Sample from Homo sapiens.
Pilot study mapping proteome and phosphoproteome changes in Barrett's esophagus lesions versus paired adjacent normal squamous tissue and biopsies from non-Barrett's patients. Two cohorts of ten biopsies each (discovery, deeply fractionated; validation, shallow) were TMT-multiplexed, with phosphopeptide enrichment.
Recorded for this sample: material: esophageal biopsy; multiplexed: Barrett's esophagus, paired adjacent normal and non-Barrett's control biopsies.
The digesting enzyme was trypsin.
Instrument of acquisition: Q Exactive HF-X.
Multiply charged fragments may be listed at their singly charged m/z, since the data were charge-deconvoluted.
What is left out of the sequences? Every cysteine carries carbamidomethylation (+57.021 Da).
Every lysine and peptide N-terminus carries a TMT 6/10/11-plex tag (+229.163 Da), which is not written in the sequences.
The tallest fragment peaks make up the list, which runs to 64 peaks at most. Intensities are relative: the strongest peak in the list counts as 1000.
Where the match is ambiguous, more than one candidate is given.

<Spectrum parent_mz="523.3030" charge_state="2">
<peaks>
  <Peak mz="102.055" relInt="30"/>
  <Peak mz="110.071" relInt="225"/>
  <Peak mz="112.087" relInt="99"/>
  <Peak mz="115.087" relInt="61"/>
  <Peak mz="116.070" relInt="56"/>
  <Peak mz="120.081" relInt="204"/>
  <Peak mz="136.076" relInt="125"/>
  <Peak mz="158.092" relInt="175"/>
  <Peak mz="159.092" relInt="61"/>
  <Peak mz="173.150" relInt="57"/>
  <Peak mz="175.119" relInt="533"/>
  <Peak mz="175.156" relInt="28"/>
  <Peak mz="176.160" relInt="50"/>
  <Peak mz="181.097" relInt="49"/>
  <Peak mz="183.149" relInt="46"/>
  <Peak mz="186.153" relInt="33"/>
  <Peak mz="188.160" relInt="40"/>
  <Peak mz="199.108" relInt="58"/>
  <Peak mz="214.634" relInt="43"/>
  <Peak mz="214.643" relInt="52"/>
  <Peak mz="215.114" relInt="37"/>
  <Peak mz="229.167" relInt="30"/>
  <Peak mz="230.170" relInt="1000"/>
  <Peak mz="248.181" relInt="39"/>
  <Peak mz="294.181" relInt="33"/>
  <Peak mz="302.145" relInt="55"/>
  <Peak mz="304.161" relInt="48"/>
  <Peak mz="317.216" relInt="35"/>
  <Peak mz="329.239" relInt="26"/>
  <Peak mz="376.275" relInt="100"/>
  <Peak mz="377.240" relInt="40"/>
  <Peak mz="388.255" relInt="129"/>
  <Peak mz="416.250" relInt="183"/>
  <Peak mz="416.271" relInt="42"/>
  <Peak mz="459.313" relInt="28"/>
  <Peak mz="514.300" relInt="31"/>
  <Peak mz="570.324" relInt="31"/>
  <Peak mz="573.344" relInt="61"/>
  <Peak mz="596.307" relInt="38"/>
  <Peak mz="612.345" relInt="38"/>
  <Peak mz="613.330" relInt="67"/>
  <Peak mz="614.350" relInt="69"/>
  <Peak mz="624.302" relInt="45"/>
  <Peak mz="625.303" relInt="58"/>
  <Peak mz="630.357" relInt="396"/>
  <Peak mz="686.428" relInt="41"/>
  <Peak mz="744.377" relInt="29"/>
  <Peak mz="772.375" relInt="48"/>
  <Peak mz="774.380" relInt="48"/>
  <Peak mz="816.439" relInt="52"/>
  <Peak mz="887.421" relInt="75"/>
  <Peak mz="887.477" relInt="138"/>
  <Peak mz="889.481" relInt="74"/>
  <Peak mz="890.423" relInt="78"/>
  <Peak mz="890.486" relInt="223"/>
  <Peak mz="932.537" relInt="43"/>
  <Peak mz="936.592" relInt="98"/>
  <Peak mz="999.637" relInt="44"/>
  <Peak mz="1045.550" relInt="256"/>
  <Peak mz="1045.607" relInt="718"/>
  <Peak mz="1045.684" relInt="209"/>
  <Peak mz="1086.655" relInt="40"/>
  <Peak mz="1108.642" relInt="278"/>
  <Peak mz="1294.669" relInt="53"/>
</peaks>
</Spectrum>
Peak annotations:
175.119 y1 +R
630.357 y6
416.250 b1 +W
614.350 b3 +PT
158.092 y1-NH3
215.114 y2-NH3
302.145 y3-NH3
612.345 y6-H2O
613.330 y6-NH3
388.255 a1
514.300 prec-H2O++
112.087 Imm-R-NH3
159.092 Imm-W
230.170 whole tag
Suggested sequence: WPTLSGR (favoured, 70%); or something else (outside chance, 30%)